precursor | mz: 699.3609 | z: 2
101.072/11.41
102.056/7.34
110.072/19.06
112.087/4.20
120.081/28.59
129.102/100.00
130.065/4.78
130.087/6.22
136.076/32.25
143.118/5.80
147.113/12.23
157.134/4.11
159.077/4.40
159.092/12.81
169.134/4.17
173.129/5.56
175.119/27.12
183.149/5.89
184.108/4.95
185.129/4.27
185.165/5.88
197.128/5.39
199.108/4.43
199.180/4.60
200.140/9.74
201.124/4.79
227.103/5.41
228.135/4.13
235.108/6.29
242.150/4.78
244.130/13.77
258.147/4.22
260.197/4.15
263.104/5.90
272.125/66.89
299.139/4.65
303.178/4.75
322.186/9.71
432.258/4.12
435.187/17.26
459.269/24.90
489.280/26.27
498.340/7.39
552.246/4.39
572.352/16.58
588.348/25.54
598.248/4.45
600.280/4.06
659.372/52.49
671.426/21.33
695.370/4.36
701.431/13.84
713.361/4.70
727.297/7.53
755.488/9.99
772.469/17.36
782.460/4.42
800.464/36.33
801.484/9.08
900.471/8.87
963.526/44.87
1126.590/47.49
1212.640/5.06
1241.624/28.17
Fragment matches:
- 101.072: Q immonium
- 102.056: E immonium
- 112.087: R-17 immonium
- 129.102: a1
- 136.076: Y immonium
- 175.119: y1
- 200.140: int(VQ-28)
- 228.135: int(VQ)
- 244.130: a2
- 272.125: b2
- 303.178: y2
- 435.187: b3
- 459.269: y4
- 572.352: y5
- 598.248: b4
- 671.426: y6
- 727.297: b5
- 782.460: y7-18
- 800.464: y7
- 963.526: y8
- 1126.590: y9
- 1241.624: y10
Sequence: [Carbamidomethyl]-VDYYEVLGVQR
Estimated confidence: 85%
Other contenders: none
Mods: carbamidomethylation on the N-terminus | Elemental formula: C63H96N16O20 | Explained intensity: 58% | Bond coverage: 9 of 10 | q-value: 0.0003 | Neutral mass: 1396.707 Da | Stretches of unproven order: G8-V9

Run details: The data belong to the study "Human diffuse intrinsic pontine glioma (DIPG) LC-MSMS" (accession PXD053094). The sample was prepared from Homo sapiens. Conditions of this sample: material: anti-Flag immunoprecipitate from whole-cell lysate; extract: Flag affinity pull-down, SDS-PAGE gel bands. enzyme=trypsin. Instrument: Q Exactive HF; fragmentation: HCD.